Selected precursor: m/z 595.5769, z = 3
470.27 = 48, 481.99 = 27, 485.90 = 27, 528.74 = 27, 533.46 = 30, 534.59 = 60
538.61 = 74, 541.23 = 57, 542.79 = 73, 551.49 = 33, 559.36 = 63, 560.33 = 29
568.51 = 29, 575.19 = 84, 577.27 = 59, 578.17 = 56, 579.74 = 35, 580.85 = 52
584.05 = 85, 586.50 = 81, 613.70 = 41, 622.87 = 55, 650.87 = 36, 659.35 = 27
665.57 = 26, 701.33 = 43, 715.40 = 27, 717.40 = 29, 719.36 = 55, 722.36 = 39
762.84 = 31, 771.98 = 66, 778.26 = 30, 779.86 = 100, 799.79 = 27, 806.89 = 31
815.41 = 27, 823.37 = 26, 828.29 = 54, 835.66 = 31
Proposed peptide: [Carbamidomethyl]-SWHPEEFNC[Carbamidomethyl]AYC[Carbamidomethyl]K
Confidence: 30%
Other contenders: SWH[Carbamidomethyl]PEEFNC[Carbamidomethyl]AYC[Carbamidomethyl]K, probability 25%; SWHPEE[Carbamidomethyl]FNC[Carbamidomethyl]AYC[Carbamidomethyl]K, probability 5%; SWHPE[Carbamidomethyl]EFNC[Carbamidomethyl]AYC[Carbamidomethyl]K, probability 5%
The peaks do not settle the modification site.
Measured neutral mass: 1783.709 Da
Identified fragments under the best match:
  542.79 b8^2
  541.23 y4
  622.87 b9^2
  470.27 y3
  701.33 y5
  659.35 y10^2
  485.90 b7^2 or y11^3
  481.99 y7^2
  815.41 y6
  823.37 b6

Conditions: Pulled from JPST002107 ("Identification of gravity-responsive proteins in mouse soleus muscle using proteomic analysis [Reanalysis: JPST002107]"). Species sampled: Mus musculus. The digestion used trypsin. MS instrument: LTQ Orbitrap Elite. Expect fragment mass errors of up to 0.5 m/z.